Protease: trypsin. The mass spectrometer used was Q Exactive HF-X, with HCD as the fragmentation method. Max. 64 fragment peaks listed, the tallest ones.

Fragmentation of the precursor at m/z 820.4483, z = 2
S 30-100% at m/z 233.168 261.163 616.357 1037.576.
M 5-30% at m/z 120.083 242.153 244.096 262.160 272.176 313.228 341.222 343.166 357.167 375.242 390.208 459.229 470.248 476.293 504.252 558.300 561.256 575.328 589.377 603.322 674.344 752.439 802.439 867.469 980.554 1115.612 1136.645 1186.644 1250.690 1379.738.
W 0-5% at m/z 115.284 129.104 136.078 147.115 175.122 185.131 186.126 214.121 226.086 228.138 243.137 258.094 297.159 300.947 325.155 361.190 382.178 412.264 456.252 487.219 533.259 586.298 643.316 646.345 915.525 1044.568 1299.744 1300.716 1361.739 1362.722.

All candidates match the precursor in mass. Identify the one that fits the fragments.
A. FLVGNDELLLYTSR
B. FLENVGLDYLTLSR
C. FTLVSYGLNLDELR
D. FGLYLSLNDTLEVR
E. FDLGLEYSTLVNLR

It's B: FLENVGLDYLTLSR.

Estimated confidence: 0.99
Peak labels:
mz,ion
120.08,imm. F
136.08,imm. Y
175.12,y1
186.13,internal-NV-CO
214.12,internal-NV
226.09,internal-EN-H2O
233.17,a2
243.14,internal-LE
244.10,internal-EN
261.16,b2
325.16,internal-ENV-H2O
343.17,internal-ENV
375.24,y3
390.21,b3
456.25,internal-LENV
476.29,y4
504.25,b4
575.33,a5
586.30,b5-NH3
589.38,y5
603.32,b5
643.32,b6-NH3
752.44,y6
867.47,y7
980.55,y8
1037.58,y9
1136.65,y10
1250.69,y11
1379.74,y12